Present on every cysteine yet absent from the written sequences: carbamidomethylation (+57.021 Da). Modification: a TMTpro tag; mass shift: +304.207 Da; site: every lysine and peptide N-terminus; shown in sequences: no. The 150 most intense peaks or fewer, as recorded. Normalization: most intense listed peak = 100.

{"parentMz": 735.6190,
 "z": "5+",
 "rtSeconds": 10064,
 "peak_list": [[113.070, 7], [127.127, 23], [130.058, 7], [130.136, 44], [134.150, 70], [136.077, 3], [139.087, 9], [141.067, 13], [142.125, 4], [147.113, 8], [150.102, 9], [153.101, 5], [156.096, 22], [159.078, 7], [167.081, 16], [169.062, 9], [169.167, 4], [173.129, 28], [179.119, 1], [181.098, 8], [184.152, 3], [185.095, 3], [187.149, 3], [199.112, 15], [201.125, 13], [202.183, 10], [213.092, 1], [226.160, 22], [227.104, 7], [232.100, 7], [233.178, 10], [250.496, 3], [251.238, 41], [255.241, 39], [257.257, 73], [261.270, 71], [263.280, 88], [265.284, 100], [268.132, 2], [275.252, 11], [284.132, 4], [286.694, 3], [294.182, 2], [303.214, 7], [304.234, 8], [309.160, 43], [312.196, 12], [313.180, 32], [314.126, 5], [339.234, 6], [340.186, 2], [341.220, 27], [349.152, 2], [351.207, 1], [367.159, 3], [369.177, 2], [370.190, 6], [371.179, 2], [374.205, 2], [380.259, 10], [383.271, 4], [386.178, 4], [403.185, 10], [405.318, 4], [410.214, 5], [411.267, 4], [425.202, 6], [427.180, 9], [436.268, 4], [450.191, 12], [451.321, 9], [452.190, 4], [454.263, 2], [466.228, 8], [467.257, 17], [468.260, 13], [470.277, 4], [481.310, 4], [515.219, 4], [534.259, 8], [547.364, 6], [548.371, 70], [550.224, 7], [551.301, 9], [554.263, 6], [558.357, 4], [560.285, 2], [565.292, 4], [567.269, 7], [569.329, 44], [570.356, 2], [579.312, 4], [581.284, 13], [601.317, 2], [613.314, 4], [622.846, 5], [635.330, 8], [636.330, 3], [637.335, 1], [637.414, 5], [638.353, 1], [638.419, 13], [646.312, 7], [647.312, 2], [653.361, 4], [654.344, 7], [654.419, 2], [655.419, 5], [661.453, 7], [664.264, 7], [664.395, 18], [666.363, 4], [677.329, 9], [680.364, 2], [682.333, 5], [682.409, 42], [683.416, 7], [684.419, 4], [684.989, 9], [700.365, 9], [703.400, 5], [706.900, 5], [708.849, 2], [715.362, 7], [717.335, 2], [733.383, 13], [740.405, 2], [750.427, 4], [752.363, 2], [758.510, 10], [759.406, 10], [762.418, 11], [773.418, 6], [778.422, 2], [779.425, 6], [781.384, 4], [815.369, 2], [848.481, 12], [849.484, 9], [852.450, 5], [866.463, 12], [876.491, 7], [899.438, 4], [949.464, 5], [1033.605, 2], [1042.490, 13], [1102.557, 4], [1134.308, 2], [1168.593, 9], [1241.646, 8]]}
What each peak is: y1 +K = 451.321; y1 2+ = 226.160; y2 +P = 548.371; y3 +L = 661.453; y4 +P = 758.510; b2 +YT = 569.329; b3 +L = 682.409; b3-H2O = 664.395; a3 = 654.419; immonium Y = 136.077; tag reporter = 127.127; tag reporter = 130.136; tag reporter = 134.150; b3 13C = 683.416; b3 13C2 = 684.419
Call: YTLPPGVDPTLVSSSLSPEGTLTVEAPLPK
Match confidence: 0.60
Also possible: nothing close

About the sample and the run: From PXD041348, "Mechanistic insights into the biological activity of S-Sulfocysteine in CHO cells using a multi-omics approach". The specimen is from Cricetulus griseus. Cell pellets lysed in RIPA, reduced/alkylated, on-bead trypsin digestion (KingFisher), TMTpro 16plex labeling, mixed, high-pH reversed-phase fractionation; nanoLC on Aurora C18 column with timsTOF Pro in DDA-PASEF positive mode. Experimental condition: run type: fraction series; strain: CHO-K1 GS; material: cells; extract: tryptic peptides, high pH reversed-phase fraction; fraction: fraction 3. enzyme=trypsin. The mass spectrometer was timsTOF Pro.